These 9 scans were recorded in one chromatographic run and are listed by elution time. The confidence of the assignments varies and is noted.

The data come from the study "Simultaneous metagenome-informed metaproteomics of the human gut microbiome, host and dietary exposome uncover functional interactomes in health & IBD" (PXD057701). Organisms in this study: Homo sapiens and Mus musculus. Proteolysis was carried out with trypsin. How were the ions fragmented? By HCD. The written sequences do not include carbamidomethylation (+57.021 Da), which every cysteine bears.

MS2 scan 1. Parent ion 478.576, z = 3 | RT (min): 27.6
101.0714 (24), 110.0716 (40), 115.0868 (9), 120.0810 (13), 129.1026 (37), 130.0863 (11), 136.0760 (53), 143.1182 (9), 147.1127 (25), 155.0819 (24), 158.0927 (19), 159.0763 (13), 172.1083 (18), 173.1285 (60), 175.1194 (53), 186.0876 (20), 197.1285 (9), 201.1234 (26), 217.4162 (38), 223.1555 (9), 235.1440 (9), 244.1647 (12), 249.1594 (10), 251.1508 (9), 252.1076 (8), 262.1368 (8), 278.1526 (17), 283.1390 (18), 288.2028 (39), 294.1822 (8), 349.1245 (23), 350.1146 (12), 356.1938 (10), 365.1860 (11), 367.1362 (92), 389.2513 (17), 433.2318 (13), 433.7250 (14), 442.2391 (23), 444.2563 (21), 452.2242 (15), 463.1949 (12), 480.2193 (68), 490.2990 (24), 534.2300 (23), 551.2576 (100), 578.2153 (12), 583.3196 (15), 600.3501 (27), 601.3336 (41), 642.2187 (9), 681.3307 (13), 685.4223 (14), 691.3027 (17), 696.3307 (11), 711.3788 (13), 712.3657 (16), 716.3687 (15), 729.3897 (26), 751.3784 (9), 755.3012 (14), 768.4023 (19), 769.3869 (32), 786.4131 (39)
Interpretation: DNHLAPGQQ[Ammonia-loss]TTLR
Estimated probability: 70%
Runners-up: DNHLAPGQ[Ammonia-loss]QTTLR 5%
These differ only in where the modification sits.
Peak identities, taking the likeliest candidate: 175.12 -> y1 +R; 288.20 -> y2 +L; 389.25 -> y3 +T; 490.30 -> y4 +T; 601.33 -> y5 +Q[Ammonia-loss]; 729.39 -> y6 +Q; 786.41 -> y7 +G; 442.24 -> y8++ +P; 367.14 -> b3 +DNH; 480.22 -> b4 +L; 551.26 -> b5 +A; 158.09 -> y1-NH3; 583.32 -> y5-H2O; 711.38 -> y6-H2O; 712.37 -> y6-NH3; 356.19 -> y6-H2O++; 768.40 -> y7-H2O; 769.39 -> y7-NH3; 433.23 -> y8-H2O++; 433.73 -> y8-NH3++; 349.12 -> b3-H2O; 463.19 -> b4-NH3; 534.23 -> b5-NH3; 452.22 -> a4; 155.08 -> internal PG; 186.09 -> internal GQ; 223.16 -> internal HL-CO; 251.15 -> internal HL; 252.11 -> internal NH; 283.14 -> internal PGQ; 101.07 -> imm Q; 110.07 -> imm H

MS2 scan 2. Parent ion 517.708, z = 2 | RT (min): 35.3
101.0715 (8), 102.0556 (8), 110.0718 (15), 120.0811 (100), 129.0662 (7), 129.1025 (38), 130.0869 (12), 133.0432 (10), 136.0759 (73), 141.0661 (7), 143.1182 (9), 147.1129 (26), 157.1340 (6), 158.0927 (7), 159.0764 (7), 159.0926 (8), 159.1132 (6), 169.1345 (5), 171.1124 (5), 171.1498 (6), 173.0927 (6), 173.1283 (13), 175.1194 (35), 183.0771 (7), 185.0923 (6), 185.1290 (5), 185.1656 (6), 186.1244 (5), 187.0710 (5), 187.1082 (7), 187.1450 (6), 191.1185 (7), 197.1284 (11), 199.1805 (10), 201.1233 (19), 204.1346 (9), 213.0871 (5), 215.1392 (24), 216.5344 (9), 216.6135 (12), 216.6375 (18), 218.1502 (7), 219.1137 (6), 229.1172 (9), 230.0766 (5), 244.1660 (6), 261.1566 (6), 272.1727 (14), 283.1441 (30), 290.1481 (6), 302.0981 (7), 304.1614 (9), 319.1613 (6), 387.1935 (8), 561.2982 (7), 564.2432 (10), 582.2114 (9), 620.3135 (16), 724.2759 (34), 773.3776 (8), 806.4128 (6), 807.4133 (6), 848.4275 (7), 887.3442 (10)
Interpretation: FYCMEER
Estimated probability: 98%
Bond coverage: 5 of 6; Peptide ends: one end was not made by the enzyme
Peak identities: 175.12 -> y1 +R; 304.16 -> y2 +E; 564.24 -> y4 +ME; 724.28 -> y5 +C; 887.34 -> y6 +Y; 158.09 -> y1-NH3; 283.14 -> a2; 102.06 -> imm E; 120.08 -> imm F; 133.04 -> imm C(cam); 136.08 -> imm Y

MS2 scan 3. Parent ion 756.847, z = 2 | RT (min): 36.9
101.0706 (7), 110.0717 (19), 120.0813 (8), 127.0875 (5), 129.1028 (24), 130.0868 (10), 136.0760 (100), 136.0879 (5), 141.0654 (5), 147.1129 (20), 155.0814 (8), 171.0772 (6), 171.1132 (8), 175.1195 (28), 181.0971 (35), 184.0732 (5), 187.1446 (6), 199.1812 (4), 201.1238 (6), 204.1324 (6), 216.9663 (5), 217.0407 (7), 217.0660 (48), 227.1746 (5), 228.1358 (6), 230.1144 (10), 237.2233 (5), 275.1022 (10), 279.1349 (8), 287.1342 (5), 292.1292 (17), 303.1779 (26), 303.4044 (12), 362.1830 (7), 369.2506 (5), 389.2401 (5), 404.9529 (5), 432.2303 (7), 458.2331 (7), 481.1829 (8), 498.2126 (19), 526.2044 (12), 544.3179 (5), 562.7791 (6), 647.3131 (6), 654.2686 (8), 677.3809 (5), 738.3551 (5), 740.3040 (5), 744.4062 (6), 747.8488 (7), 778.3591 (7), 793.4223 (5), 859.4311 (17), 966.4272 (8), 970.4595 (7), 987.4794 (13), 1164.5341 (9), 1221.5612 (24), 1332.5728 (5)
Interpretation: YQGPTSTMNTGPMK
Estimated probability: 99%
Bond coverage: 7 of 13; From protein: MAM and LDL-receptor class A domain-containing protein 1 (Malrd1, A2AJX4)
Peak identities: 147.11 -> y1 +K; 432.23 -> y4 +GPM; 647.31 -> y6 +NT; 778.36 -> y7 +M; 966.43 -> y9 +ST; 1164.53 -> y11 +PT; 1221.56 -> y12 +G; 292.13 -> b2 +YQ; 129.10 -> y1-H2O; 130.09 -> y1-NH3; 1332.57 -> y13-NH3; 275.10 -> b2-NH3; 747.85 -> parent-H2O++; 101.07 -> imm Q; 136.08 -> imm Y

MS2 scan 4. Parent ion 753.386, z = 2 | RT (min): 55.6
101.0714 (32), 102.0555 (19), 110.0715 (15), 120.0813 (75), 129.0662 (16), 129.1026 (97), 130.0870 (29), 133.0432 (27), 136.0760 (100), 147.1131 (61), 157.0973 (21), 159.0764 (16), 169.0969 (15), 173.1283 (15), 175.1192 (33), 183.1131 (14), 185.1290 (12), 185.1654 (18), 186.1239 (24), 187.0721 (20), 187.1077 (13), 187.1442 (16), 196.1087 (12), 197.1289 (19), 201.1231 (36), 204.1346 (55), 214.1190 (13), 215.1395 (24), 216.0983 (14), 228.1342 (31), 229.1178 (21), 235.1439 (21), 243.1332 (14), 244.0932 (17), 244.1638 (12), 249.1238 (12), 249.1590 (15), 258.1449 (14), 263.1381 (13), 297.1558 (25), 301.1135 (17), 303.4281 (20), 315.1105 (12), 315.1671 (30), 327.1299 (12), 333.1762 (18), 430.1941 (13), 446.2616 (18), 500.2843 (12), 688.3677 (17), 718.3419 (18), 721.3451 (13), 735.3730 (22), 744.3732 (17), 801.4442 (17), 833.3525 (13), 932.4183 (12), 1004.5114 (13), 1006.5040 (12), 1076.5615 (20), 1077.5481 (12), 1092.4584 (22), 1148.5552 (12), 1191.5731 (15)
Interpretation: [Formyl]-KGTDFQLNQLEGK
Estimated probability: 65%
Runners-up: K[Formyl]GTDFQLNQLEGK 20%
These differ only in where the modification sits.
Peak identities, taking the likeliest candidate: 147.11 -> y1 +K; 204.13 -> y2 +G; 333.18 -> y3 +E; 446.26 -> y4 +L; 688.37 -> y6 +NQ; 801.44 -> y7 +L; 157.10 -> b1 +[Formyl]-K; 214.12 -> b2 +G; 315.17 -> b3 +T; 430.19 -> b4 +D; 130.09 -> y1-NH3; 187.11 -> y2-NH3; 196.11 -> b2-H2O; 297.16 -> b3-H2O; 129.10 -> a1; 186.12 -> a2; 744.37 -> parent-H2O++; 101.07 -> imm Q; 102.06 -> imm E; 120.08 -> imm F

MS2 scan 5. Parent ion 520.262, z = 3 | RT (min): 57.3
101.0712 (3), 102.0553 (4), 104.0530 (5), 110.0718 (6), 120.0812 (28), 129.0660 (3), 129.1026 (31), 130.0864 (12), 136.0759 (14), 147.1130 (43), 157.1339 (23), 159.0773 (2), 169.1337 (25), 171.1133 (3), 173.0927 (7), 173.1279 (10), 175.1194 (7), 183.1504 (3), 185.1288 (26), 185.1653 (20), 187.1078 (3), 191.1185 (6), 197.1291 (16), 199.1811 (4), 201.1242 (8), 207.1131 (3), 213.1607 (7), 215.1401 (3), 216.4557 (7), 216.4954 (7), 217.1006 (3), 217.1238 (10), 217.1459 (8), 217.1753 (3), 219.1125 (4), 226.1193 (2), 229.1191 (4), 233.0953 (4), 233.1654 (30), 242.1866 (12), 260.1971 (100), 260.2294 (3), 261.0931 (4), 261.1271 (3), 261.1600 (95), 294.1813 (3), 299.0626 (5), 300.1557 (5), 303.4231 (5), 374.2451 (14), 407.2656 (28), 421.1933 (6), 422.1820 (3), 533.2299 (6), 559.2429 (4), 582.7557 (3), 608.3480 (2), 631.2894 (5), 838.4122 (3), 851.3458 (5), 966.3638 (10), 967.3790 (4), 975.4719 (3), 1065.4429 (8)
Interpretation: ALLPVVDYEHCSR
Estimated probability: 99%
Bond coverage: 9 of 12; Peptide ends: one end was not made by the enzyme
Peak identities: 175.12 -> y1 +R; 422.18 -> y3 +CS; 559.24 -> y4 +H; 851.35 -> y6 +YE; 966.36 -> y7 +D; 1065.44 -> y8 +V; 533.23 -> y8++; 582.76 -> y9++ +V; 631.29 -> y10++ +P; 421.19 -> y10+++; 185.13 -> b2 +AL; 157.13 -> a2; 102.06 -> imm E; 110.07 -> imm H; 136.08 -> imm Y

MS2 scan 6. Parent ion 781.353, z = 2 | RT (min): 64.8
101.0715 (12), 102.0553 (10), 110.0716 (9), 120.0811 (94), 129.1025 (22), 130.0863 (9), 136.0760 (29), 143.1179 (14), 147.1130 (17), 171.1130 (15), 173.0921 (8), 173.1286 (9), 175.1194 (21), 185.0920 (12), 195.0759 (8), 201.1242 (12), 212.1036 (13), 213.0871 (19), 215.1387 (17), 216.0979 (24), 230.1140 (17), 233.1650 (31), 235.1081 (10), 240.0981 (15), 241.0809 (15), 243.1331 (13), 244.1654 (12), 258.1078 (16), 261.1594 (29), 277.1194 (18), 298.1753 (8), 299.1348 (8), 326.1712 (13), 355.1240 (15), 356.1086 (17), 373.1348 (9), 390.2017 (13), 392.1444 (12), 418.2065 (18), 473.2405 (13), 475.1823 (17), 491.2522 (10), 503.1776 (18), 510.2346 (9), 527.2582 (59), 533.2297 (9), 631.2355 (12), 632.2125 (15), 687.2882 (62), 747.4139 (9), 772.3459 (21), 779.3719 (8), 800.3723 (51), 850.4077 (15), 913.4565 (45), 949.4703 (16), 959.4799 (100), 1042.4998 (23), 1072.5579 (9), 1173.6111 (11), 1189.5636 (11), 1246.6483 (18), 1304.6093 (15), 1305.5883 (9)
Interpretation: QEDFELLCPD[Dehydrated]GTR
Estimated probability: 50%
Runners-up: QEDFELLCPDGT[Dehydrated]R 35%
These differ only in where the modification sits.
Peak identities, taking the likeliest candidate: 175.12 -> y1 +R; 527.26 -> y5; 687.29 -> y6 +C; 800.37 -> y7 +L; 913.46 -> y8 +L; 1042.50 -> y9 +E; 1189.56 -> y10 +F; 1304.61 -> y11 +D; 258.11 -> b2 +QE; 373.13 -> b3 +D; 510.23 -> y5-NH3; 240.10 -> b2-H2O; 241.08 -> b2-NH3; 355.12 -> b3-H2O; 356.11 -> b3-NH3; 503.18 -> b4-NH3; 631.24 -> b5-H2O; 632.21 -> b5-NH3; 101.07 -> a1; 230.11 -> a2; 772.35 -> parent-H2O++; 195.08 -> internal PD[Dehydrated]; 215.14 -> internal EL-CO; 243.13 -> internal EL; 277.12 -> internal FE; 390.20 -> internal FEL; 392.14 -> internal EDF; 102.06 -> imm E; 120.08 -> imm F

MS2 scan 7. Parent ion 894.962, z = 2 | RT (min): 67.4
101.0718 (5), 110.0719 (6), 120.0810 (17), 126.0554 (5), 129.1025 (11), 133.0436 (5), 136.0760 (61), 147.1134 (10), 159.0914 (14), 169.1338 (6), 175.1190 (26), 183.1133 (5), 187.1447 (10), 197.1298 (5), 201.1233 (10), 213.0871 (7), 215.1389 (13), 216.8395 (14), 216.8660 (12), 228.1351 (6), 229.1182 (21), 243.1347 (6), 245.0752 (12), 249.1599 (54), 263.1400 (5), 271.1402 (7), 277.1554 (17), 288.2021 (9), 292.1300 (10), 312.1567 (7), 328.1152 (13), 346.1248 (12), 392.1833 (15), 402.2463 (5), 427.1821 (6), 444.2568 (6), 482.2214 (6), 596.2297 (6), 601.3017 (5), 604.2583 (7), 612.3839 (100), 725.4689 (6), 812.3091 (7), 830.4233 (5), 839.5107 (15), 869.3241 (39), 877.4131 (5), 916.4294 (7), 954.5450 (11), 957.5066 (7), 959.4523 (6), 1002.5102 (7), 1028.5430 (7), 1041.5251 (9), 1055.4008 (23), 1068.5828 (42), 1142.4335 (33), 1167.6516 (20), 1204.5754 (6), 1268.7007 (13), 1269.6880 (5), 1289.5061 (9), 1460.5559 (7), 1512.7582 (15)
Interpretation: YIDETVNDNIPLNLR
Estimated probability: 99%
Bond coverage: 12 of 14; From protein: Fibrinogen beta chain (Fgb, Q8K0E8); Peptide ends: one end was not made by the enzyme
Peak identities: 175.12 -> y1 +R; 288.20 -> y2 +L; 402.25 -> y3 +N; 612.38 -> y5 +PL; 725.47 -> y6 +I; 839.51 -> y7 +N; 954.55 -> y8 +D; 1068.58 -> y9 +N; 1167.65 -> y10 +V; 1268.70 -> y11 +T; 1512.76 -> y13 +DE; 277.16 -> b2 +YI; 392.18 -> b3 +D; 604.26 -> b5-H2O; 249.16 -> a2; 183.11 -> internal TV-H2O; 201.12 -> internal TV; 228.14 -> internal NI; 229.12 -> internal ID; 245.08 -> internal DE; 328.12 -> internal DET-H2O; 346.12 -> internal DET; 136.08 -> imm Y

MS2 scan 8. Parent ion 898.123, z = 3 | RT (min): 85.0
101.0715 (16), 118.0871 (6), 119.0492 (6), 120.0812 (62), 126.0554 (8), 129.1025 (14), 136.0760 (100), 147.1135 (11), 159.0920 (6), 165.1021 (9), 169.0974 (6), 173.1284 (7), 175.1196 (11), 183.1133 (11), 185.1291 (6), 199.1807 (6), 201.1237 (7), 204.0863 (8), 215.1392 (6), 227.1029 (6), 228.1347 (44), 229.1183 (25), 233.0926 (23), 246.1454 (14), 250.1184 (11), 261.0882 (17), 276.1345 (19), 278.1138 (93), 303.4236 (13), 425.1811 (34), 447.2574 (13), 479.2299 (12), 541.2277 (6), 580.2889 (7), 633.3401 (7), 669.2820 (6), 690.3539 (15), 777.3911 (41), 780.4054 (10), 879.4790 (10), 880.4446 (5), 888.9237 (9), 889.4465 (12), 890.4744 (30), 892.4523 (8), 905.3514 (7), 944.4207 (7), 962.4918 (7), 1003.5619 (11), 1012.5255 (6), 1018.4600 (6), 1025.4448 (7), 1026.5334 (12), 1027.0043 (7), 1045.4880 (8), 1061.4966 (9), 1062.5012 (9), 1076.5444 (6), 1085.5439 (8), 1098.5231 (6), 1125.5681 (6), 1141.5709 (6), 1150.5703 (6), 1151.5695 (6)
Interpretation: YNFVTPLTHMVVTKPEGQEQFQV
Estimated probability: 90%
Bond coverage: 6 of 22; From protein: Inter alpha-trypsin inhibitor, heavy chain 4 (Itih4, A6X935); Peptide ends: one end was not made by the enzyme
Peak identities: 118.09 -> y1 +V; 246.15 -> y2 +Q; 1061.50 -> y9; 278.11 -> b2 +YN; 425.18 -> b3 +F; 1150.57 -> b20++; 228.13 -> y2-H2O; 229.12 -> y2-NH3; 1076.54 -> y19-NH3++; 1125.57 -> y20-H2O++; 261.09 -> b2-NH3; 1141.57 -> b20-H2O++; 250.12 -> a2; 892.45 -> parent-NH3+++; 173.13 -> internal VT-CO; 183.11 -> internal VT-H2O; 201.12 -> internal VT; 215.14 -> internal LT; 227.10 -> internal PE; 276.13 -> internal QF; 541.23 -> internal PEGQE; 580.29 -> internal PLTHM; 669.28 -> internal PEGQEQ; 101.07 -> imm Q; 120.08 -> imm F; 136.08 -> imm Y; 1062.50 -> y9 isotope

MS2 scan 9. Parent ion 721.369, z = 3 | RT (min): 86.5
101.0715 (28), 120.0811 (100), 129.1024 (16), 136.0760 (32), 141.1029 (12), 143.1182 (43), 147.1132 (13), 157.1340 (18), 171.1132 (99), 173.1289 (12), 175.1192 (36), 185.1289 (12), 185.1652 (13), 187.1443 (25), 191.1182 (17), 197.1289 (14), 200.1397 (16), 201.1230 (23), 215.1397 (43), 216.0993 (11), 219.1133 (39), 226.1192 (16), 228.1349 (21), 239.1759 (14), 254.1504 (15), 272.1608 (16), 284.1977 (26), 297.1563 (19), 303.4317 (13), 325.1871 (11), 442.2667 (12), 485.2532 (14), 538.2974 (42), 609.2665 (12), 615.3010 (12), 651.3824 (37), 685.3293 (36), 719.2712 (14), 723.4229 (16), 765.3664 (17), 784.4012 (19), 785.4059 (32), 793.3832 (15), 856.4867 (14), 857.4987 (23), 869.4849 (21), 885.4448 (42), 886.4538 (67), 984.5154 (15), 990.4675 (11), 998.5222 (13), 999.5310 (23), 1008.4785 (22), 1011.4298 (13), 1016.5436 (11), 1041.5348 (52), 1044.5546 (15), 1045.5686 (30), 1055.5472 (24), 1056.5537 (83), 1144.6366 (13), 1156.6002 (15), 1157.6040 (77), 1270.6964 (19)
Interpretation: SPASHEIATNLGDFAISLYR
Estimated probability: 90%
Bond coverage: 9 of 19; Peptide ends: one end was not made by the enzyme
Peak identities: 175.12 -> y1 +R; 538.30 -> y4 +SLY; 651.38 -> y5 +I; 869.48 -> y7 +FA; 984.52 -> y8 +D; 1041.53 -> y9 +G; 609.27 -> b6; 793.38 -> b8 +IA; 1008.48 -> b10 +TN; 990.47 -> b10-H2O; 228.13 -> a3; 254.15 -> internal AIS-H2O; 272.16 -> internal AIS; 120.08 -> imm F; 136.08 -> imm Y